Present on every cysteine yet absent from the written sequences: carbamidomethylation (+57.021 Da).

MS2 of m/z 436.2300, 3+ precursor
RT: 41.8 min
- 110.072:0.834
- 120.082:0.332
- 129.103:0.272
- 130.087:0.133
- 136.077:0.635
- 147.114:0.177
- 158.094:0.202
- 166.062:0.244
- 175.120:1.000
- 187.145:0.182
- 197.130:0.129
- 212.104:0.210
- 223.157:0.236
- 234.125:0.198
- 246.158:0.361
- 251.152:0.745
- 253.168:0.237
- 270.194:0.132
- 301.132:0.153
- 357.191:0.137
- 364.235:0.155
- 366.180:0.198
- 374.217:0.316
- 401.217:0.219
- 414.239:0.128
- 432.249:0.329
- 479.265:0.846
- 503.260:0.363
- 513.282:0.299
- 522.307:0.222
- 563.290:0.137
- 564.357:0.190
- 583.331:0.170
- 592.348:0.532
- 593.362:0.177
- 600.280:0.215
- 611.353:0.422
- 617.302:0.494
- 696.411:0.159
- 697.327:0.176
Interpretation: IHIDLPNEQAR selected as M+1
Estimated probability: 50%
Also possible: IHIDLPN(+0.98)EQAR 35%
The extra dalton could be deamidation or an isotope peak.
Taxon: Homo sapiens
Marked peaks, taking the likeliest candidate:
m/z 110.072: immonium H
m/z 158.094: y1-NH3
m/z 175.120: y1
m/z 212.104: PN internal
m/z 223.157: a2
m/z 246.158: y2
m/z 251.152: b2
m/z 357.191: y3-NH3
m/z 364.235: b3
m/z 366.180: HID internal
m/z 374.217: y3
m/z 479.265: b4
m/z 503.260: y4
m/z 564.357: a5
m/z 592.348: b5
m/z 600.280: y5-NH3
m/z 617.302: y5
m/z 697.327: y6-NH3

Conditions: Sample from Homo sapiens. Protease used: trypsin. Fragmented using HCD.